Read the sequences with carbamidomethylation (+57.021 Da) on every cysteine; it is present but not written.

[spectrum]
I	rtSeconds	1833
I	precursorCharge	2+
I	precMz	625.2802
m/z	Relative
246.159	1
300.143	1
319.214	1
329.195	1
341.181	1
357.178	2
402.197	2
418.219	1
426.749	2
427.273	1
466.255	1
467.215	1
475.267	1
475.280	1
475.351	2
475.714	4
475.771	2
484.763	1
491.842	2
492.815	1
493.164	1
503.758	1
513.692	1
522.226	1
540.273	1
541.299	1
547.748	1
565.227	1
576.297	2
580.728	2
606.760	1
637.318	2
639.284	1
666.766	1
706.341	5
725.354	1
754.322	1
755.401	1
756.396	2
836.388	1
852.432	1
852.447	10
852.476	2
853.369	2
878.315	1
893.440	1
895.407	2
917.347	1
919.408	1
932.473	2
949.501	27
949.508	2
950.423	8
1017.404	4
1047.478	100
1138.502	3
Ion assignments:
b3 300.143
y8²⁺ 475.714
y5-H3PO4 541.299
prec-H3PO4²⁺ 576.297
int PPVDDL 637.318
y5 639.284
y7-H3PO4 755.401
y8-H3PO4 852.447
y7 853.369
y9-H3PO4 949.501
y8 950.423
y9 1047.478
Possible identities:
* MAPPVDDLS[+79.9663]PK (probable)
Chemical formula: C51H85N12O20PS
Bonds covered: 4 of 10
Source protein: PHD finger protein 3 (PHF3, Q92576)
Organism: Homo sapiens
Precursor neutral mass: 1248.546 Da
Residues the ladder does not order: M1-A2, V5-D6, D7-K11

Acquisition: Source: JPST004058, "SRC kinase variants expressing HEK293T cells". Taxon: Homo sapiens. The sample: strain: HEK293T; material: cell lysate; extract: TiO2 phosphopeptide enrichment. Proteins were digested with trypsin.